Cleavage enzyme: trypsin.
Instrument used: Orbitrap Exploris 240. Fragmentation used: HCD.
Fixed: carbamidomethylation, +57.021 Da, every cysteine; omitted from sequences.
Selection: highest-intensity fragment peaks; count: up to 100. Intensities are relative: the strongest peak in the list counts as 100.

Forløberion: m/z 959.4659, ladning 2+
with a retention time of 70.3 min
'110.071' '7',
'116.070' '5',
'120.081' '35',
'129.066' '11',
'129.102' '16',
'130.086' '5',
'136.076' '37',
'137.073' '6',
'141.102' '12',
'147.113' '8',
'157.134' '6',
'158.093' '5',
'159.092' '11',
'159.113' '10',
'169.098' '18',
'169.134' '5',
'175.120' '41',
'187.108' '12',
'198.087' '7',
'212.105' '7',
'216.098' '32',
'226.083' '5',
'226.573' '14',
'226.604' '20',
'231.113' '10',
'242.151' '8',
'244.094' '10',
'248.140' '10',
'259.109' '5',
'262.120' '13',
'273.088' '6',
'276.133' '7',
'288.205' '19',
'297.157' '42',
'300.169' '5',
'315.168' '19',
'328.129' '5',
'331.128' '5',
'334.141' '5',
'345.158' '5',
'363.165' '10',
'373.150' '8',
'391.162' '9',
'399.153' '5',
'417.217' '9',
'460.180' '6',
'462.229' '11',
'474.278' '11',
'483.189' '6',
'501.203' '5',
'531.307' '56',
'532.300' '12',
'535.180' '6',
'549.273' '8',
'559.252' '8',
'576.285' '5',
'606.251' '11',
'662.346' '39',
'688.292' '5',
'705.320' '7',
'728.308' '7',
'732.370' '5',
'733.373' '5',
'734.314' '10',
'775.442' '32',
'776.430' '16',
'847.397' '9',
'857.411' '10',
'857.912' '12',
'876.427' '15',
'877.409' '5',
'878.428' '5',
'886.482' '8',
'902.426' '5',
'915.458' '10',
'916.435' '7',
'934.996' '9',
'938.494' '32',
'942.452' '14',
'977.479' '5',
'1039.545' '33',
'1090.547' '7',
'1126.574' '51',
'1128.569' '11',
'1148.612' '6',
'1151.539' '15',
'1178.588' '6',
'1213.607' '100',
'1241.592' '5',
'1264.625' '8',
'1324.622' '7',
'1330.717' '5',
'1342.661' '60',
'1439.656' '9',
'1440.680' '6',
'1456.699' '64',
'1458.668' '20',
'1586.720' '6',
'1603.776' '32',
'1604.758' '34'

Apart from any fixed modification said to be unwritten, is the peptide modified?
None.

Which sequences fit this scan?
VSQFNESSTYLMGWLR, probability 0.99

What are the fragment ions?
120.08 immonium F, 136.08 immonium Y, 158.09 y1-NH3, 159.09 immonium W, 159.11 a2, 169.10 b2-H2O, 175.12 y1, 187.11 b2, 198.09 internal-SQ-H2O, 216.10 internal-SQ, 226.08 internal-NE-H2O, 244.09 internal-NE, 248.14 internal-QF-CO, 262.12 internal-FN, 276.13 internal-QF, 288.21 y2, 297.16 b3-H2O, 315.17 b3, 331.13 internal-NES, 345.16 internal-SQF-H2O, 363.17 internal-SQF, 373.15 internal-FNE-H2O, 391.16 internal-FNE, 462.23 b4, 474.28 y3, 531.31 y4, 559.25 b5-NH3, 576.29 b5, 662.35 y5, 688.29 b6-NH3, 705.32 b6, 775.44 y6, 857.41 y14-H2O++, 857.91 y14-NH3++, 938.49 y7, 1039.55 y8, 1126.57 y9, 1213.61 y10, 1324.62 y11-H2O, 1342.66 y11, 1439.66 y12-NH3, 1456.70 y12, 1586.72 y13-NH3, 1603.78 y13

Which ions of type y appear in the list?
y1, y2, y3, y4, y5, y6, y7, y8, y9, y10, y11, y12 and y13.

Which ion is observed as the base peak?
The m/z 1213.607 peak is y10, meaning the last 10 residues (SSTYLMGWLR), charge 1+.

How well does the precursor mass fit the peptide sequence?
From the calculated m/z, 959.4618, an error of +4.3 ppm follows.

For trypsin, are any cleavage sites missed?
No missed cleavages.